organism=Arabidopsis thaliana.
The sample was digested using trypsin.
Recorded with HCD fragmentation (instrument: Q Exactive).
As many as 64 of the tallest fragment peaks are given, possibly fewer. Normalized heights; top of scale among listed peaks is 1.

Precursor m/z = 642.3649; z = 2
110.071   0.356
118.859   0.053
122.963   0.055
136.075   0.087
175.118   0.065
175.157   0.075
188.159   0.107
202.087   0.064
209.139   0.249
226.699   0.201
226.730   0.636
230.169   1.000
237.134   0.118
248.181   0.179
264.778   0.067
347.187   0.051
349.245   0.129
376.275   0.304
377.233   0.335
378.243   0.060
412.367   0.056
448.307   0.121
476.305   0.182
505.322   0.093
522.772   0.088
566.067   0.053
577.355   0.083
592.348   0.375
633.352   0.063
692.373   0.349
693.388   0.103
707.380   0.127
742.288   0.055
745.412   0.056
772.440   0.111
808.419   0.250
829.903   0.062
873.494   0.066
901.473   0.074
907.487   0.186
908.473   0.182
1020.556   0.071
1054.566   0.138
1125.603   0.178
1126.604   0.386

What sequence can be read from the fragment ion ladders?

The precursor m/z of 642.3649 at charge 2+ translates to a neutral mass of 1282.715 Da.

Here is the y series, read from the C-terminus and starting from water plus a proton (19.018):
y1 376.275: +357.257 = K(+229.16)
y2 505.322: +129.047 = E
y3 592.348: +87.026 = S
y4 707.380: +115.032 = D
y5 808.419: +101.039 = T
y6 907.487: +99.068 = V
Gap from the last y ion to MH+: 376.24 = F with the terminal +229.16

b series | from N-terminus | start H+ (1.007):
b1 377.233: +376.226 = F with the terminal +229.16
b2 476.305: +99.072 = V
b3 577.355: +101.050 = T
b4 692.373: +115.018 = D
What remains between the final b ion and the whole peptide (MH+, less water)? 573.34 = a gap, not read here

The matching peptide is [TMT6plex]-FVTDSEK[TMT6plex]; 1282.717 Da is its calculated mass.

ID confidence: 99%
Identified fragments: 230.169: cleaved tag | 592.348: y3 | 692.373: b4 | 377.233: b1 | 376.275: y1 | 808.419: y5 | 907.487: y6 | 908.473: b6 | 476.305: b2 | 349.245: a1 | 707.380: y4 | 448.307: a2 | 693.388: b4+i | 505.322: y2 | 577.355: b3 | 633.352: precursor-H2O²⁺ | 378.243: b1+i